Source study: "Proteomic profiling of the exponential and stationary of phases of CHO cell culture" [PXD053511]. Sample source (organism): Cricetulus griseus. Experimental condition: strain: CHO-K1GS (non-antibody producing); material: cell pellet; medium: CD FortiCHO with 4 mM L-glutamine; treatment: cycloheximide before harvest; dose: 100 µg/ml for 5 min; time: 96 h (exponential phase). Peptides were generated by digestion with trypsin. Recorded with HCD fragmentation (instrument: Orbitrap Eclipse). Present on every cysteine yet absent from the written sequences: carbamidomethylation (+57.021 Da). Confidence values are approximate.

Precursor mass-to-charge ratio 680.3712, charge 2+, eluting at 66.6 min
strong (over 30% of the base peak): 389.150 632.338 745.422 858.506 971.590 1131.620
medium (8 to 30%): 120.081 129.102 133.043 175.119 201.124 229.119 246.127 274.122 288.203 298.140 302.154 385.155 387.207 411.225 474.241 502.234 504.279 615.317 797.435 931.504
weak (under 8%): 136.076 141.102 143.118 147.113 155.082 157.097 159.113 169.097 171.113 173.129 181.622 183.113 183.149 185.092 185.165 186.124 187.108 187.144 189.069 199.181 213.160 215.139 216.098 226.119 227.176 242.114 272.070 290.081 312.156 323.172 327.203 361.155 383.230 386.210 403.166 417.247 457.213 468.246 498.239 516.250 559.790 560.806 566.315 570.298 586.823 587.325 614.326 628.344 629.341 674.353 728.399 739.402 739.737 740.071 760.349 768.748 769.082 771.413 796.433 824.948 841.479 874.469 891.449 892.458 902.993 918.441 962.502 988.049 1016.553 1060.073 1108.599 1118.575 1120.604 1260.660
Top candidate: VECILLQSEIR
P(correct): 99%
Runners-up: -
Elemental formula: C58H102N16O19S; Mass error: +3.7 ppm; Bond coverage: 10 of 10; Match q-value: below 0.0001
Peak labels: {"133.04": "imm. C(cam)", "175.12": "y1", "199.18": "internal IL-CO", "201.12": "a2", "216.10": "internal QS", "227.18": "internal IL", "229.12": "b2", "246.13": "internal CI-CO", "272.07": "internal EC-H2O", "274.12": "internal CI", "288.20": "y2", "290.08": "internal EC", "361.16": "a3", "385.16": "internal ECI-H2O", "387.21": "internal CIL", "389.15": "b3", "403.17": "internal ECI", "417.25": "y3", "474.24": "a4", "502.23": "b4", "504.28": "y4", "516.25": "internal ECIL", "566.32": "y9^2", "587.33": "a5", "614.33": "y5-H2O", "615.32": "b5", "632.34": "y5", "728.40": "b6", "745.42": "y6", "841.48": "y7-NH3", "858.51": "y7", "971.59": "y8", "1131.62": "y9", "1260.66": "y10"}